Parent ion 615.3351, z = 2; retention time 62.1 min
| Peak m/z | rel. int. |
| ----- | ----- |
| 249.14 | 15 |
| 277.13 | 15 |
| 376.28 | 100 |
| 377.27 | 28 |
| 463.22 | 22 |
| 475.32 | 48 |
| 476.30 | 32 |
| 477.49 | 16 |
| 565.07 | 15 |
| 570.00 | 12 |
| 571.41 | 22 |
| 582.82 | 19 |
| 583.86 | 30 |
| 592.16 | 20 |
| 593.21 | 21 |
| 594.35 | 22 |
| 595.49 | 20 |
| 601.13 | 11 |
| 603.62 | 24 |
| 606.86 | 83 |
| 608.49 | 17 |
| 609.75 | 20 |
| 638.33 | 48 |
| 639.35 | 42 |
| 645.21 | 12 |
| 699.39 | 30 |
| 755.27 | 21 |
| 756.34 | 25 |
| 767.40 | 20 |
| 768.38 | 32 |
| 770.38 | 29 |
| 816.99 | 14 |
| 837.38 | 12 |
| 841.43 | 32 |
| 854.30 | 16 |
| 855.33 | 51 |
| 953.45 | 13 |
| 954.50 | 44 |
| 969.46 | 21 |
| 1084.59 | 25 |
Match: YLGEEYVK(tmt)
Reliability: 99%
Not ruled out: n/a
Modified residues: a TMT 6/10/11-plex tag on K8
Elemental formula: C55[13C]4H89N10[15N]O17
Monoisotopic mass: 1228.6542 Da
Intensity explained: 33%
Bond coverage: 5 of 7
Protein match: Serotransferrin (TF, P02787)
Position in protein: 669-676
Order taken from the database: Y1-L2, G3-E4
Peak labels: y1 (376.28), y2 (475.32), y3 (638.33), y1+i (377.27), b4 (463.22), b6 (755.27), b5 (592.16), y4 (767.40), b7 (854.30), b2 (277.13), a2 (249.14), y6 (953.45)

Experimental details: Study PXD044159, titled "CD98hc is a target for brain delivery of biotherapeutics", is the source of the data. The specimen is from Homo sapiens. The enzyme used for digestion was trypsin. Spectra were recorded on Orbitrap Fusion using CID fragmentation. MS2 resolution: low (0.5 m/z tolerance).